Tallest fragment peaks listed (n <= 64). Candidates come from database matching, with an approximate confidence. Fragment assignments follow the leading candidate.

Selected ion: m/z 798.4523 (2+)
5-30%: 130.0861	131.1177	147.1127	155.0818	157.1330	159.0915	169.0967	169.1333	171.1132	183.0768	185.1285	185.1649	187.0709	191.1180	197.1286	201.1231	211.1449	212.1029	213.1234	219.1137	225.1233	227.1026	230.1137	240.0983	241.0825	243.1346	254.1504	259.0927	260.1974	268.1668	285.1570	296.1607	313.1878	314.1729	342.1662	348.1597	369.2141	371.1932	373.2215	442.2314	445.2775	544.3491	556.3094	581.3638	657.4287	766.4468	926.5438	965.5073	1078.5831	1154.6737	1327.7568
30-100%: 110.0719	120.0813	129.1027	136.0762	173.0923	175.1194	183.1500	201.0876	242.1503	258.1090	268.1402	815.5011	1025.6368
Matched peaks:
147.1127,y1+ +K
260.1974,y2+ +I
445.2775,y4+ +NA
544.3491,y5+ +V
657.4287,y6+ +I
815.5011,y8+ +GT
1025.6368,y10+ +PI
1154.6737,y11+ +E
201.0876,b2+ +EA
314.1729,b3+ +L
442.2314,b4+ +Q
129.1027,y1-H2O+
130.0861,y1-NH3+
183.0768,b2-H2O+
296.1607,b3-H2O+
173.0923,a2+
268.1668,internal-PIG
285.1570,internal-VNA
313.1878,internal-ALQ
369.2141,internal-PIGT
371.1932,internal-LQE
581.3638,internal-PIGTIV
Interpretation: EALQEPIGTIVNAIK
Assignment confidence: 90%
Other possibilities: none
Mods: none | Elemental formula: C71H122N18O23 | Error: -1.9 ppm | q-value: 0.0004 | Taxon: Nitrospira moscoviensis | Precursor neutral mass: 1594.890 Da | Residues whose order the peaks leave open: E1-A2, P6-I7, G8-T9, N12-A13

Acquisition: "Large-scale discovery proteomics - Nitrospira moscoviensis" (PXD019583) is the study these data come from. Biological source: Nitrospira moscoviensis. Sample conditions: strain: M-1; genome: NZ_CP011801.1; material: cells; medium: NOB mineral salts medium with nitrite; setting: membrane bioreactor, steady state; extract: membrane protein fraction (DDM solubilised). Proteolytic enzyme: trypsin. The measurements were made on Q Exactive.